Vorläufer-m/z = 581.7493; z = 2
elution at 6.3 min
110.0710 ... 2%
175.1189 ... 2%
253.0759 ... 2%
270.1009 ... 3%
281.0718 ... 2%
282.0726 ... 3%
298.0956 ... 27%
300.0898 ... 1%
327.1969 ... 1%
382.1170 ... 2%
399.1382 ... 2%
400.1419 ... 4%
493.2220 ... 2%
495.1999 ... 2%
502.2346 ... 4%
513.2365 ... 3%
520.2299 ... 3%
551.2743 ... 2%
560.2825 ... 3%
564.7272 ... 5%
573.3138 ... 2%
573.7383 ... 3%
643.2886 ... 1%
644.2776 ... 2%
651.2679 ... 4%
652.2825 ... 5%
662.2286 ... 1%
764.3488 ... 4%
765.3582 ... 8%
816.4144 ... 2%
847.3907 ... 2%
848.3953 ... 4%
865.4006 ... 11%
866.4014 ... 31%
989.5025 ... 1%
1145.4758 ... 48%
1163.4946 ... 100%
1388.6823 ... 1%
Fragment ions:
175.1189: y1 +R
520.2299: y4 +NC[Carbamidomethyl]A
651.2679: y5 +M
764.3488: y6 +I
865.4006: y7 +T
298.0956: b2 +C[Carbamidomethyl]H
399.1382: b3 +T
847.3907: y7-18
493.2220: y8-17^2
270.1009: a2
110.0710: Imm-H
Sequence: C[Carbamidomethyl]HTIMNC[Carbamidomethyl]AR - near certain
Modifications: carbamidomethylation on C1 and carbamidomethylation on C7
Calculated mass: 1161.4842 Da
Mass error: -0.1 ppm
Explained intensity: 20%
Backbone bonds with an ion: 5 of 8
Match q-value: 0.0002
Neutral mass: 1161.484 Da
Order taken from the database: C1-H2, N6-A8

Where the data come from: Sample conditions: organism: Schwanniomyces etchellsii; strain: CECT 11406; material: yeast cells. The protein sample was treated with trypsin for digestion. Instrument: TripleTOF 6600+.